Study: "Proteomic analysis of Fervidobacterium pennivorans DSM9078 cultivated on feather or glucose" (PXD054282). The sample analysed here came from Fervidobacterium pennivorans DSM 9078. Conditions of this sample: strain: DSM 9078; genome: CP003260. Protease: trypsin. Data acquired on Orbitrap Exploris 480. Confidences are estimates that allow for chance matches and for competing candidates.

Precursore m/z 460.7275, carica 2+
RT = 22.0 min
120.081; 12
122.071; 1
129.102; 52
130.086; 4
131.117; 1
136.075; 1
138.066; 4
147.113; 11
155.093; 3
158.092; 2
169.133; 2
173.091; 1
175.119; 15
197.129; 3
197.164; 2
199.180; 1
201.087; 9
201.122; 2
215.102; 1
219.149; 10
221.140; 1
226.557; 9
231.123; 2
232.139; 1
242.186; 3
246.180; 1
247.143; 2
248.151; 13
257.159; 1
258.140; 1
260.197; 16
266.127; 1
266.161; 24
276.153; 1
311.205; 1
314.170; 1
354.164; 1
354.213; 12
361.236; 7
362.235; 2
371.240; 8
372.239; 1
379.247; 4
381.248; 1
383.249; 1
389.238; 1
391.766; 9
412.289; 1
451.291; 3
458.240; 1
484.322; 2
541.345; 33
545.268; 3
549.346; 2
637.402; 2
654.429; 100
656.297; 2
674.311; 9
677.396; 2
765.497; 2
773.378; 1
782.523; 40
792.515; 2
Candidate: FVESPEGR
Probability correct: 90%
Competing matches: none found
Precursor error: +0.5 ppm
Intensity explained: 12%
Cleavages seen: 6 of 7
Fragment ions:
mz,ion
175.119,y1+
232.139,y2+
458.240,y4+
545.268,y5+
674.311,y6+
773.378,y7+
247.143,b2+
158.092,y1-NH3+
656.297,y6-H2O+
219.149,a2+
120.081,imm(F)